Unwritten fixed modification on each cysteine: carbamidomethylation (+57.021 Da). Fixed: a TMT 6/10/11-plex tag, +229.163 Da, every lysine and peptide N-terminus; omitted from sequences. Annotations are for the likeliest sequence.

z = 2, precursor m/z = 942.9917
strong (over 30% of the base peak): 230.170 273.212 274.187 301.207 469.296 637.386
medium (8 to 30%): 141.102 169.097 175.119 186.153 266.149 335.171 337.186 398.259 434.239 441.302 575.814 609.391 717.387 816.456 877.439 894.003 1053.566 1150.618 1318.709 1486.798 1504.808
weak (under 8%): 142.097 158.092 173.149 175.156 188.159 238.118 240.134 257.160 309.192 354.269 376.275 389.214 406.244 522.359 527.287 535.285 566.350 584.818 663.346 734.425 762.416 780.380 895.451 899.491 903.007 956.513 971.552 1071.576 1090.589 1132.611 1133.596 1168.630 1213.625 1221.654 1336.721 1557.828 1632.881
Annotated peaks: 274.187 is y2 | 230.170 is whole tag | 301.207 is b1 | 273.212 is a1 | 469.296 is b3 | 637.386 is b5 | 1150.618 is y11-H3PO4 | 175.119 is y1 | 441.302 is a3 | 609.391 is a5 | 169.097 is PA internal | 1486.798 is y15-H3PO4 | 398.259 is b2 | 575.814 is y11-H3PO4²⁺ | 1318.709 is y13-H3PO4 | 1053.566 is y10-H3PO4 | 141.102 is PA-CO internal | 337.186 is PAPA internal | 266.149 is PAP internal | 717.387 is y6 | 894.003 is parent-H3PO4²⁺ | 434.239 is PAPAP internal | 816.456 is y7 | 257.160 is y2-NH3 | 956.513 is y9-H3PO4 | 158.092 is y1-NH3 | 1221.654 is y12-H3PO4 | 566.350 is b4 | 389.214 is y3 | 240.134 is APA internal | 527.287 is y10-H3PO4²⁺ | 899.491 is y8-H3PO4 | 971.552 is b9-H3PO4
Likeliest peptide: APAPAPPGT[Phospho]VTQVDVR (prob. 99%)
PTMs: phosphorylation on T9; Molecular formula: C77[13C]4H135N21[15N]O27P; Calculated mass: 1883.9709 Da; Precursor error: -1.1 ppm; Explained intensity: 79%; Cleavages seen: 10 of 15; Protein: Epidermal growth factor receptor kinase substrate 8 (EPS8, Q12929); Residues: 215-230; Protein's organism: Homo sapiens; Measured neutral mass: 1883.969 Da; Stretches of unproven order: P6-T9, T11-V13

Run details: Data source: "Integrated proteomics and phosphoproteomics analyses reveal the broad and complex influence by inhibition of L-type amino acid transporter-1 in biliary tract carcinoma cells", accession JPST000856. Derived from Homo sapiens. Cells treated with JPH203 for 1 day; proteins digested, TMT-labelled, phosphopeptides enriched by immobilized metal affinity chromatography (IMAC) or whole proteome analysed; fractionated; LC-MS/MS on Q Exactive with MS2-based TMT quantitation. Conditions of this sample: strain: HuCCT1; material: biliary tract cancer cells; extract: IMAC phosphopeptide enrichment. Proteolysis: trypsin. Run on Q Exactive.